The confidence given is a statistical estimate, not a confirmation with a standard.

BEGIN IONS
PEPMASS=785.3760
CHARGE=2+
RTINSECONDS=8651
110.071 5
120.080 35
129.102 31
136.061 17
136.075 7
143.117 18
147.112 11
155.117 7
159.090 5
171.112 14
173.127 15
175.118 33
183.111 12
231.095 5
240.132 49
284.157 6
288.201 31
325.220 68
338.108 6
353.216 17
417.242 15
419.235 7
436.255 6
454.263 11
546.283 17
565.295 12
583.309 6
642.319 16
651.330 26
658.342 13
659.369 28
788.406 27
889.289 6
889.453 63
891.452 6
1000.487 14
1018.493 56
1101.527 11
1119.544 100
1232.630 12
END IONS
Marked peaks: 143.117: a2, 171.112: b2, 175.118: y1, 231.095: int TE, 240.132: b3-H3PO4, 288.201: y2, 338.108: b3, 353.216: b4-H3PO4, 417.242: y3, 454.263: b5-H3PO4, 546.283: y4, 583.309: b6-H3PO4, 651.330: y11-H3PO4++, 659.369: y5, 788.406: y6, 889.453: y7, 1000.487: y8-H2O, 1018.493: y8, 1101.527: y9-H2O, 1119.544: y9, 1232.630: y10
Best match: GLS(ph)LTETELEELR - 0.99
Modifications: phosphorylation on S3
Chemical formula: C63H109N16O28P
Precursor error: +2.5 ppm
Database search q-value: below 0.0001
Precursor neutral mass: 1568.737 Da
Order not fixed by the main ion series: G1-L2

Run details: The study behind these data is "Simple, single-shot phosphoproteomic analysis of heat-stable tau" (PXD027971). Organisms in this study: Macaca mulatta and Rattus norvegicus. Sample conditions: material: dorsolateral prefrontal cortex; time: 15.5 years of age; age group: young; extract: heat-stable fraction, TiO2 phosphopeptide enrichment. Digestion was done with trypsin. Analysis was carried out on Q Exactive.